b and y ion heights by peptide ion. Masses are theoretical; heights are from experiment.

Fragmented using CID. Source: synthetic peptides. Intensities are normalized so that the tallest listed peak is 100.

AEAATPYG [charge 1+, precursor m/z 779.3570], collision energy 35
(239.103,4) "y2"
(272.124,6) "b3"
(336.155,100) "y3"
(343.161,1) "b4"
(437.203,21) "y4"
(444.209,68) "b5"
(508.240,4) "y5"
(541.262,3) "b6"
(579.277,8) "y6"
(704.325,21) "b7"

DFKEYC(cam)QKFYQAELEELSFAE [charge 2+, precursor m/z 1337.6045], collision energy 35
(391.198,2) "b3"
(453.198,3) "y4"
(520.240,10) "b4"
(566.282,6) "y5"
(683.304,17) "b5"
(695.325,9) "y6"
(769.343,4) "b11^2+"
(804.861,3) "b12^2+"
(824.367,7) "y7"
(843.334,12) "b6"
(852.412,2) "y14^2+"
(869.383,7) "b13^2+"
(916.441,6) "y15^2+"
(925.925,9) "b14^2+"
(937.451,13) "y8"
(971.393,21) "b7"
(990.446,24) "b15^2+"
(996.456,3) "y16^2+"
(1054.967,38) "b16^2+"
(1066.494,5) "y9"
(1077.988,5) "y17^2+"
(1099.488,43) "b8"
(1111.509,70) "b17^2+"
(1137.531,16) "y10"
(1142.509,6) "y18^2+"
(1155.025,46) "b18^2+"
(1206.557,36) "y19^2+"
(1228.559,88) "b19^2+"
(1246.556,49) "b9"
(1264.078,95) "b20^2+"
(1265.590,37) "y11"
(1280.091,100) "y20^2+"
(1409.620,55) "b10"
(1428.653,11) "y12"
(1537.678,52) "b11"
(1575.721,3) "y13"
(1608.715,46) "b12"
(1703.816,15) "y14"
(1737.758,39) "b13"
(1831.875,5) "y15"
(1850.842,28) "b14"
(1979.884,27) "b15"
(1991.906,9) "y16"

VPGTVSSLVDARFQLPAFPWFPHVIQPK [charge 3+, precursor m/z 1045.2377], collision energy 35
(292.692,1) "y5^2+"
(355.198,9) "b4"
(372.224,4) "y3"
(409.748,4) "y7^2+"
(454.266,10) "b5"
(483.282,9) "y8^2+"
(485.308,8) "y4"
(541.298,8) "b6"
(576.322,13) "y9^2+"
(584.377,4) "y5"
(591.828,10) "b12^2+"
(624.848,23) "y10^2+"
(628.330,5) "b7"
(665.362,4) "b13^2+"
(698.382,22) "y11^2+"
(721.436,7) "y6"
(729.391,24) "b14^2+"
(733.901,12) "y12^2+"
(741.414,12) "b8"
(782.427,40) "y13^2+"
(785.933,26) "b15^2+"
(818.488,46) "y7"
(834.459,5) "b16^2+"
(838.969,24) "y14^2+"
(840.483,28) "b9"
(869.978,24) "b17^2+"
(902.998,15) "y15^2+"
(943.512,69) "b18^2+"
(955.509,57) "b10"
(965.557,47) "y8"
(976.533,13) "y16^2+"
(992.039,29) "b19^2+"
(1026.547,87) "b11"
(1054.583,4) "y17^2+"
(1090.102,93) "y18^2+"
(1147.615,44) "y19^2+"
(1151.636,20) "y9"
(1158.612,36) "b21^2+"
(1182.648,15) "b12"
(1197.150,48) "y20^2+"
(1207.139,15) "b22^2+"
(1248.689,100) "y10"
(1253.692,35) "y21^2+"
(1275.668,18) "b23^2+"
(1297.208,23) "y22^2+"
(1325.203,25) "b24^2+"
(1329.716,11) "b13"
(1340.724,63) "y23^2+"
(1381.745,34) "b25^2+"
(1390.258,21) "y24^2+"
(1395.757,20) "y11"
(1440.782,10) "y25^2+"
(1445.774,20) "b26^2+"
(1457.775,9) "b14"
(1466.794,8) "y12"
(1469.292,10) "y26^2+"
(1494.300,8) "b27^2+"
(1517.819,10) "y27^2+"
(1563.847,26) "y13"
(1570.859,34) "b15"
(1667.911,2) "b16"
(1676.931,4) "y14"
(1738.949,3) "b17"
(1886.017,10) "b18"

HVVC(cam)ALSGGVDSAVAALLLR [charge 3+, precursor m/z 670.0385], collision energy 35
(284.139,1) "b5^2+"
(288.203,30) "y2"
(328.726,3) "y6^2+"
(336.203,1) "b3"
(340.681,6) "b6^2+"
(384.197,2) "b7^2+"
(401.287,38) "y3"
(412.708,2) "b8^2+"
(413.779,2) "y8^2+"
(441.219,7) "b9^2+"
(457.295,3) "y9^2+"
(490.753,9) "b10^2+"
(496.234,4) "b4"
(514.371,39) "y4"
(548.266,8) "b11^2+"
(564.343,5) "y11^2+"
(567.271,5) "b5"
(585.408,48) "y5"
(591.782,18) "b12^2+"
(592.854,6) "y12^2+"
(621.364,6) "y13^2+"
(627.301,31) "b13^2+"
(656.445,47) "y6"
(676.835,8) "b14^2+"
(680.355,13) "b6"
(712.354,44) "b15^2+"
(721.422,2) "y15^2+"
(747.872,63) "b16^2+"
(755.514,46) "y7"
(756.941,14) "y16^2+"
(767.387,9) "b7"
(804.414,47) "b17^2+"
(824.408,4) "b8"
(826.551,11) "y8"
(836.956,2) "y17^2+"
(860.956,100) "b18^2+"
(881.430,16) "b9"
(886.490,2) "y18^2+"
(913.583,7) "y9"
(917.498,32) "b19^2+"
(980.498,5) "b10"
(1028.610,15) "y10"
(1095.525,2) "b11"
(1241.721,1) "y13"
(1253.594,2) "b13"

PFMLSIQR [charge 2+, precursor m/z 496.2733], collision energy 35
(175.119,3) "y1"
(245.128,38) "b2"
(303.178,4) "y2"
(376.169,26) "b3"
(416.262,11) "y3"
(447.747,1) "y7^2+"
(489.253,12) "b4"
(503.294,37) "y4"
(576.285,5) "b5"
(616.378,46) "y5"
(747.418,100) "y6"
(817.428,3) "b7"
(894.487,15) "y7"

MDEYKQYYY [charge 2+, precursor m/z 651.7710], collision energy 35
(182.081,1) "y1"
(247.075,14) "b2"
(345.145,40) "y2"
(376.117,14) "b3"
(479.702,6) "b7^2+"
(508.208,5) "y3"
(528.737,2) "y7^2+"
(539.181,29) "b4"
(561.234,58) "b8^2+"
(586.251,2) "y8^2+"
(636.266,5) "y4"
(667.276,5) "b5"
(764.361,21) "y5"
(795.334,13) "b6"
(927.425,19) "y6"
(958.398,76) "b7"
(1056.467,20) "y7"
(1121.461,100) "b8"
(1171.494,9) "y8"

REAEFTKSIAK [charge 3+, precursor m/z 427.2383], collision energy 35
(147.113,21) "y1"
(166.121,3) "y3^2+"
(218.150,11) "y2"
(243.619,1) "b4^2+"
(273.684,6) "y5^2+"
(286.151,4) "b2"
(324.208,14) "y6^2+"
(331.234,5) "y3"
(357.188,14) "b3"
(367.677,8) "b6^2+"
(397.742,99) "y7^2+"
(418.266,100) "y4"
(431.725,1) "b7^2+"
(475.241,11) "b8^2+"
(486.231,92) "b4"
(497.782,6) "y9^2+"
(531.783,7) "b9^2+"
(546.361,28) "y5"
(567.301,31) "b10^2+"
(633.299,38) "b5"
(647.409,18) "y6"
(734.347,37) "b6"
(794.477,4) "y7"
(862.442,6) "b7"

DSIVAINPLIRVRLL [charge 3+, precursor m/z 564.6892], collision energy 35
(316.150,14) "b3"
(415.219,16) "b4"
(486.256,13) "b5"
(490.342,5) "y8^2+"
(547.364,20) "y9^2+"
(599.340,3) "b6"
(603.906,44) "y10^2+"
(639.424,79) "y11^2+"
(688.959,100) "y12^2+"
(745.501,12) "y13^2+"
(780.983,2) "b14^2+"

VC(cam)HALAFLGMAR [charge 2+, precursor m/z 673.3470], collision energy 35
(246.156,2) "y2"
(260.106,3) "b2"
(377.197,4) "y3"
(397.165,18) "b3"
(434.218,18) "y4"
(468.202,16) "b4"
(543.797,100) "y10^2+"
(547.302,11) "y5"
(581.286,22) "b5"
(623.813,18) "y11^2+"
(652.324,21) "b6"
(694.370,26) "y6"
(765.408,42) "y7"
(799.392,9) "b7"
(878.492,40) "y8"
(912.476,13) "b8"
(949.529,30) "y9"
(969.497,4) "b9"
(1086.588,19) "y10"
(1100.538,3) "b10"
(1171.575,2) "b11"

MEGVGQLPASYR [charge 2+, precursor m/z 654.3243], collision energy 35
(261.090,10) "b2"
(318.112,10) "b3"
(338.182,4) "y2"
(417.180,15) "b4"
(425.214,6) "y3"
(446.238,3) "y8^2+"
(474.202,3) "b5"
(496.251,4) "y4"
(524.283,13) "y10^2+"
(588.804,5) "y11^2+"
(593.304,100) "y5"
(602.260,9) "b6"
(706.388,35) "y6"
(715.344,28) "b7"
(812.397,1) "b8"
(834.447,13) "y7"
(883.434,2) "b9"
(891.468,78) "y8"
(970.466,2) "b10"
(990.537,4) "y9"
(1047.558,18) "y10"
(1133.530,2) "b11"

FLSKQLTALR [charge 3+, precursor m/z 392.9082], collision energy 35
(175.119,1) "y1"
(230.648,2) "y4^2+"
(261.160,16) "b2"
(288.203,4) "y2"
(359.240,15) "y3"
(409.742,4) "b7^2+"
(415.266,1) "y7^2+"
(458.782,100) "y8^2+"
(460.288,12) "y4"
(476.287,1) "b4"
(515.324,8) "y9^2+"
(573.372,2) "y5"
(604.345,2) "b5"
(701.430,2) "y6"
(717.429,1) "b6"

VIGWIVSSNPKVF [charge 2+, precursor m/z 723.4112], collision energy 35
(213.160,2) "b2"
(265.155,10) "y2"
(270.181,3) "b3"
(393.250,3) "y3"
(439.243,4) "y8^2+"
(456.261,26) "b4"
(490.302,31) "y4"
(569.345,24) "b5"
(588.824,2) "y10^2+"
(591.338,18) "b11^2+"
(604.345,15) "y5"
(617.335,5) "y11^2+"
(640.872,100) "b12^2+"
(668.413,35) "b6"
(673.877,5) "y12^2+"
(691.377,20) "y6"
(755.445,4) "b7"
(778.409,48) "y7"
(842.477,6) "b8"
(877.478,49) "y8"
(956.520,20) "b9"
(990.562,45) "y9"
(1053.573,2) "b10"
(1176.641,3) "y10"
(1181.668,27) "b11"
(1233.663,27) "y11"
(1280.736,5) "b12"